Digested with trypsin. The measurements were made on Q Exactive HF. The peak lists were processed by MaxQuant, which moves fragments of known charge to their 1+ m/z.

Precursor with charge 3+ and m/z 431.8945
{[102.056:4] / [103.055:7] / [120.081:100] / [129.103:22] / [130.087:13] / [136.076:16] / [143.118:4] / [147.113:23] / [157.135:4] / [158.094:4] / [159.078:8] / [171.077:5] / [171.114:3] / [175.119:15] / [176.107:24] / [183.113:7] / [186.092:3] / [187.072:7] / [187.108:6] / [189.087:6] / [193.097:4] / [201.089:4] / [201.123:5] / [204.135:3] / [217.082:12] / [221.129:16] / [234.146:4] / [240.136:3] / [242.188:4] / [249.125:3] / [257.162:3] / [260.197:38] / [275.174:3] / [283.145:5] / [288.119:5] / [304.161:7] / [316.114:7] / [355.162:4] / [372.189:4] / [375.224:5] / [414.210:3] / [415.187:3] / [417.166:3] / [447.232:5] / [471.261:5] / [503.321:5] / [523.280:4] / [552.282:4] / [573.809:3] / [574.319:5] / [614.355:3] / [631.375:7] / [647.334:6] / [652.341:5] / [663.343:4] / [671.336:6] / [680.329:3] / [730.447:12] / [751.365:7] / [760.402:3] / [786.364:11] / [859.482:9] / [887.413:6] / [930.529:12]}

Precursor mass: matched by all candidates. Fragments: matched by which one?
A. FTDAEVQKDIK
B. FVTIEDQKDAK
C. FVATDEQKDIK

Selected: A, FTDAEVQKDIK. The b and y ions that match come to 11 for A, 2 for B and 6 for C.

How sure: 0.99
Annotated peaks: 120.081 is immonium F | 260.197 is y_2 | 147.113 is y_1 | 129.103 is y_1-H2O | 221.129 is a_2 | 130.087 is y_1-NH3 | 730.447 is y_6 | 930.529 is y_8 | 217.082 is int TD | 859.482 is y_7 | 159.078 is int DA-CO | 187.072 is int DA | 631.375 is y_5 | 316.114 is int DAE | 647.334 is p++ | 189.087 is int TD-CO | 503.321 is y_4 | 471.261 is int VQKD | 288.119 is int TDA | 375.224 is y_3 | 201.089 is int AE | 523.280 is y_9++ | 102.056 is immonium E | 372.189 is int QKD | 242.188 is y_2-H2O | 614.355 is y_5-NH3 | 249.125 is b_2 | 573.809 is y_10++ | 257.162 is int QK